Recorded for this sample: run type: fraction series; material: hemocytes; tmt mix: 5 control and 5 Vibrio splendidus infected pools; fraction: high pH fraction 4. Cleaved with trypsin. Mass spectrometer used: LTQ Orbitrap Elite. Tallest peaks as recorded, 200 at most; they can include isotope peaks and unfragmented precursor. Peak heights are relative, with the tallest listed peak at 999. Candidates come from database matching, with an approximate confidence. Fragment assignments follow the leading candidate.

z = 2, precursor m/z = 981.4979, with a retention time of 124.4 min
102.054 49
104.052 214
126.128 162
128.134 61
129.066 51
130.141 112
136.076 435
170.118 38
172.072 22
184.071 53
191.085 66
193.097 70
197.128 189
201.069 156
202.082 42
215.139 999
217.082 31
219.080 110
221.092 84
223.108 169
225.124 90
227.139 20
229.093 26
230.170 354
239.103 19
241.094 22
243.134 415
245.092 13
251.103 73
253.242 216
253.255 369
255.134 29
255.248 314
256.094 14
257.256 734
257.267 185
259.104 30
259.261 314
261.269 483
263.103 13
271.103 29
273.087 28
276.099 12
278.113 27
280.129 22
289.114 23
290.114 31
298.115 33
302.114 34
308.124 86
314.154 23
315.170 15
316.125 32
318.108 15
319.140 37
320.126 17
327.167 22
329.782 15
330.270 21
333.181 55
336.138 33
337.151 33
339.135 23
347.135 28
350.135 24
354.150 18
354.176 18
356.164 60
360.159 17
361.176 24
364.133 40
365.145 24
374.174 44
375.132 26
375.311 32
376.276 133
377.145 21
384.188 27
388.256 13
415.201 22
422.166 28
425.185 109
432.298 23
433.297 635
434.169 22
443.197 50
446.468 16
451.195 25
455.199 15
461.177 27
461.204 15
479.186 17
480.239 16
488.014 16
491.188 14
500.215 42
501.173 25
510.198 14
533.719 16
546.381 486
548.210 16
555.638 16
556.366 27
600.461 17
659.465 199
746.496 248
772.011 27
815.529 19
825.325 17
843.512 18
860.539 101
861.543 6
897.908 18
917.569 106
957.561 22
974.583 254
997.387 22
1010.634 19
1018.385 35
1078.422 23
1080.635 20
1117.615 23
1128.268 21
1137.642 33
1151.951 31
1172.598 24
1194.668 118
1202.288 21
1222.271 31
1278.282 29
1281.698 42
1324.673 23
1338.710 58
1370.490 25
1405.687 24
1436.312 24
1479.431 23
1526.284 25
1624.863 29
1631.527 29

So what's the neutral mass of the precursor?
It comes to 1960.981 Da, via (m/z − 1.00728) × 2.

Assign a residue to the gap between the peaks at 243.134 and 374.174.
Gap: 131.040 | Match: methionine (M) | Residue mass: 131.040

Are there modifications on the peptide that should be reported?
Yes. Modification list: a TMT 6/10/11-plex tag on K17.

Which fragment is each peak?
y1 376.28 | y2 433.30 | y3 546.38 | y4 659.47 | y5 746.50 | y6 860.54 | y7 917.57 | y8 974.58 | y9 1137.64 | y10 1194.67 | y11 1281.70 | y12 1338.71 | b2 243.13 | b3 374.17 | b4 461.20 | y6-NH3 843.51 | y8-NH3 957.56 | b2-H2O 225.12 | b3-H2O 356.16 | b4-H2O 443.20 | a1 102.05 | a2 215.14 | int GN 172.07 | int NS-H2O 184.07 | int MS-CO 191.09 | int YG-CO 193.10 | int MS-H2O 201.07 | int NS 202.08 | int MS 219.08 | int YG 221.09 | int SY-CO 223.11 | int GGN 229.09 | int GNS-H2O 241.09 | int SY 251.10 | int GNS 259.10 | int GYG 278.11 | int SYG-H2O 290.11 | int SYG 308.12 | int GGNS 316.13 | int YGSG 365.15 | imm(M) 104.05 | imm(Y) 136.08 | intact tag 230.17 | tag reporter 126.13 | tag reporter 128.13 | tag reporter 130.14 | y6 isotope 861.54

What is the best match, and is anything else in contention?
- EIMSYGSGYGGNSLLGK[TMT6plex] - 99%

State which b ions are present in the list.
b2, b3 and b4.

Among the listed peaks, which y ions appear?
y1, y2, y3, y4, y5, y6, y7, y8, y9, y10, y11 and y12.

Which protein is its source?
phosphoenolpyruvate carboxykinase (GTP) (MGAL_10B018446, A0A8B6CG53), residues 249 to 265.